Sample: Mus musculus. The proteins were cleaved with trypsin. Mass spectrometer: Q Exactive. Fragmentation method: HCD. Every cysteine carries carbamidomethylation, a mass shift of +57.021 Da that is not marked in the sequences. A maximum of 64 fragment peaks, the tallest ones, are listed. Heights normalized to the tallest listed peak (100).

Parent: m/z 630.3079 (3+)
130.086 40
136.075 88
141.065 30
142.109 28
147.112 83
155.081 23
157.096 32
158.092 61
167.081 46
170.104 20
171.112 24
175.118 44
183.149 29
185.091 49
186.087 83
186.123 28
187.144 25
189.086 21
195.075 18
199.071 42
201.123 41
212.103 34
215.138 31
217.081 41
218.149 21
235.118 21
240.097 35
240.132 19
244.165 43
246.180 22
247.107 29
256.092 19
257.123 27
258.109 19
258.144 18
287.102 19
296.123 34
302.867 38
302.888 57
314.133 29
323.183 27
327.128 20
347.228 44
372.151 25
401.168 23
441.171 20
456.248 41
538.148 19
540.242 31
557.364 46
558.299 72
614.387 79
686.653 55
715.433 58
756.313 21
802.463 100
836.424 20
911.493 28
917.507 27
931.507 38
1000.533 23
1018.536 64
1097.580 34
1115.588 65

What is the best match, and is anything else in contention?
NAADSVSEPSESTGPITVK
Conf.: 99%

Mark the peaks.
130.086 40 y1-NH3
136.075 88 none
141.065 30 none
142.109 28 none
147.112 83 y1
155.081 23 internal GP
157.096 32 internal PS-CO
158.092 61 a2
167.081 46 internal PS-H2O
170.104 20 none
171.112 24 none
175.118 44 none
183.149 29 none
185.091 49 internal PS
186.087 83 b2
186.123 28 none
187.144 25 internal IT-CO
189.086 21 internal ST
195.075 18 none
199.071 42 internal SE-H2O
201.123 41 internal TV
212.103 34 none
215.138 31 internal IT
217.081 41 internal SE
218.149 21 none
235.118 21 none
240.097 35 b3-NH3
240.132 19 none
244.165 43 none
246.180 22 y2
247.107 29 none
256.092 19 none
257.123 27 b3
258.109 19 internal AAD
258.144 18 none
287.102 19 none
296.123 34 internal SEP-H2O
302.867 38 none
302.888 57 none
314.133 29 internal SEP
323.183 27 none
327.128 20 none
347.228 44 y3
372.151 25 b4
401.168 23 internal SEPS
441.171 20 b5-H2O
456.248 41 none
538.148 19 none
540.242 31 b6-H2O
557.364 46 y5
558.299 72 y11²⁺
614.387 79 y6
686.653 55 none
715.433 58 y7
756.313 21 b8-H2O
802.463 100 y8
836.424 20 none
911.493 28 none
917.507 27 none
931.507 38 y9
1000.533 23 y10-H2O
1018.536 64 y10
1097.580 34 y11-H2O
1115.588 65 y11

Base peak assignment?
You are looking at y8 at m/z 802.463, which corresponds to the last 8 residues (STGPITVK), charge 1+.

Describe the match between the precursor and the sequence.
The error is -2.3 ppm, given a calculated m/z of 630.3093.

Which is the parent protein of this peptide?
Titin (Ttn, A2ASS6), residues 27552 to 27570.

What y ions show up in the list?
y1, y2, y3, y5, y6, y7, y8, y9, y10 and y11.